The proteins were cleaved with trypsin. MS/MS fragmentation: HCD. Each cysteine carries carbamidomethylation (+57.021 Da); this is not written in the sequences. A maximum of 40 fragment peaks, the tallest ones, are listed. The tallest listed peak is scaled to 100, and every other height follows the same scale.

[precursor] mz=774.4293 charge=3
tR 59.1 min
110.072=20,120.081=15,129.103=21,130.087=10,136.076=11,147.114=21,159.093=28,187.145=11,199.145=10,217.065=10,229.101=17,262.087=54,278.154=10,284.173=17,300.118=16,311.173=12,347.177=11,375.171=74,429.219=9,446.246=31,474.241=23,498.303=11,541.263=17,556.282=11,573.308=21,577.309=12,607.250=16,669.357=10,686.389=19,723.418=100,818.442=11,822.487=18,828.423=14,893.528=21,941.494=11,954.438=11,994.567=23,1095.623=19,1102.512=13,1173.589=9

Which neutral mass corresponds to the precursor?
Neutral mass: 2320.266 Da; formula: (m/z − 1.00728) × 3.

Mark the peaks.
y1 +K at 147.11, y2 +H at 284.17, y4 +TL at 498.30, y6 +PQ at 723.42, y7 +V at 822.49, y8 +A at 893.53, y9 +T at 994.57, y10 +T at 1095.62, y15^2 at 818.44, b2 +M[Oxidation]N at 262.09, b3 +L at 375.17, b4 +V at 474.24, b5 +V at 573.31, b6 +I at 686.39, y1-H2O at 129.10, y1-NH3 at 130.09, b3-CH4SO at 311.17, b5-NH3 at 556.28, b6-NH3 at 669.36, a3 at 347.18, a4 at 446.25, internal VV at 199.15, internal PDS at 300.12, internal PDSLQ at 541.26, internal PQTLH at 577.31, imm(H) at 110.07

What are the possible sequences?
M[Oxidation]NLVVIPDSLQTTAVPQTLHK 99%

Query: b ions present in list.
b2, b3, b4, b5 and b6.

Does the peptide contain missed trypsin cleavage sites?
It has none.